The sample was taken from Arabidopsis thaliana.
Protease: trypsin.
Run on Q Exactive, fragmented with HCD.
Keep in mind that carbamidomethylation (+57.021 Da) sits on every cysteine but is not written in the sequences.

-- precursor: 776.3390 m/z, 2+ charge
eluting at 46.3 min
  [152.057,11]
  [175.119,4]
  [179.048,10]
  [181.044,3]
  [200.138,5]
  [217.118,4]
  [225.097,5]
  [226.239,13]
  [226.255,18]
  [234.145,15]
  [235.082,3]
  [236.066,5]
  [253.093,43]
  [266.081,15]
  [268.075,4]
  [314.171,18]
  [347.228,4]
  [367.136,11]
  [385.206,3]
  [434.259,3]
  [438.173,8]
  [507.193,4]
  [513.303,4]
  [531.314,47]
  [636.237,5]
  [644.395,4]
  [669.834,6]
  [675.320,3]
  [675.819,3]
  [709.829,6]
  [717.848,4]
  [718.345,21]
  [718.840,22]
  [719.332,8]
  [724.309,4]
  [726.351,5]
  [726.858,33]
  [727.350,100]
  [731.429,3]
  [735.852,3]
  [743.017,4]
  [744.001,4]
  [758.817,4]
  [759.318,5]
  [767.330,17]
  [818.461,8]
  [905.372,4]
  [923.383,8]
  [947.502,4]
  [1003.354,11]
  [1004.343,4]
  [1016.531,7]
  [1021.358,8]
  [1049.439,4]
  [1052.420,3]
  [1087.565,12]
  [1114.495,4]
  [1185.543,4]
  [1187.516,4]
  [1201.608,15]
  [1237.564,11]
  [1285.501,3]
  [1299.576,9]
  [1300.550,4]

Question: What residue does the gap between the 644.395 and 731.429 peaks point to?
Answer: The peaks are 87.034 apart, matching serine (S) with residue mass 87.032.

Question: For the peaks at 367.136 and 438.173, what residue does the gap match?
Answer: The gap equals 71.037 and corresponds to alanine (A), which has a residue mass of 71.037.

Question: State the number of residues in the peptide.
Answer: Its length is 14 residues.

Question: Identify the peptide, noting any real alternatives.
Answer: DHNAS(ph)ESSLPSLSK (prob. 0.99)

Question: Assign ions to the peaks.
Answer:
234.145	y2
347.228	y3
434.259	y4
531.314	y5
644.395	y6
731.429	y7
818.461	y8
947.502	y9
1114.495	y10
1185.543	y11
1299.576	y12
253.093	b2
367.136	b3
438.173	b4
1021.358	b9
217.118	y2-NH3
513.303	y5-H2O
1016.531	y10-H3PO4
1087.565	y11-H3PO4
1201.608	y12-H3PO4
669.834	y13-H3PO4^2
235.082	b2-H2O
507.193	b5-H3PO4
636.237	b6-H3PO4
923.383	b9-H3PO4
1003.354	b9-H2O
1004.343	b9-NH3
225.097	a2
727.350	prec-H3PO4^2
767.330	prec-H2O^2
385.206	int. SSLP

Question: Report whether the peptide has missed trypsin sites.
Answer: No site was missed.

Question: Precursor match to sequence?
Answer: The theoretical m/z is 776.3380, which gives an error of +1.3 ppm.

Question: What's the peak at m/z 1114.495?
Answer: m/z 1114.495 is assigned as y10, that is, the last 10 residues (SESSLPSLSK), charge 1+.